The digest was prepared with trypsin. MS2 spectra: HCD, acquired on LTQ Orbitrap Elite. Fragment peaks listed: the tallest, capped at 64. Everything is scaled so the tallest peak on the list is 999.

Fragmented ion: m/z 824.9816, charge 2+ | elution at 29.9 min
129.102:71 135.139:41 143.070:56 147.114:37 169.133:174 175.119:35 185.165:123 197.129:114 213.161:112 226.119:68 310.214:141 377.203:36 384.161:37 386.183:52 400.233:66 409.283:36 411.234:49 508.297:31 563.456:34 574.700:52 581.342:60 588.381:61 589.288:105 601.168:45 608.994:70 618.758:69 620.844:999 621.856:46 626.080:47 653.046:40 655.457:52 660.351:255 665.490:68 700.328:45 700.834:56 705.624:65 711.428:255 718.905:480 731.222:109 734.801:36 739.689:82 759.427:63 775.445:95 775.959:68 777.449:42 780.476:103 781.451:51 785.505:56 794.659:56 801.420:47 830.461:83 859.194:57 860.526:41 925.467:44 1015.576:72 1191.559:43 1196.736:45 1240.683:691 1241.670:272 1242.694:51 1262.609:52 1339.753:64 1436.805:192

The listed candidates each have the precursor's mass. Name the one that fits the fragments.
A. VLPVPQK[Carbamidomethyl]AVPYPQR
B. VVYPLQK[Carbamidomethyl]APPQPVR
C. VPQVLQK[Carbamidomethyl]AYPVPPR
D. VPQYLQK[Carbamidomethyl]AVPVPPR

A
In terms of matched b and y ions, the counts are 16 for A, 2 for B, 4 for C and 3 for D.

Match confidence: 0.90
Assignments: [(169.133, "internal-PV-CO"), (175.119, "y1"), (185.165, "a2"), (197.129, "internal-PV"), (213.161, "b2"), (226.119, "internal-PQ"), (310.214, "b3"), (400.233, "y3"), (409.283, "b4"), (411.234, "internal-PQK[Carbamidomethyl]"), (508.297, "y8^2"), (581.342, "internal-PQK[Carbamidomethyl]AV"), (620.844, "y10^2"), (660.351, "y5"), (718.905, "y12^2"), (759.427, "y6"), (775.445, "y13^2"), (830.461, "y7"), (1015.576, "y8"), (1240.683, "y10"), (1339.753, "y11"), (1436.805, "y12")]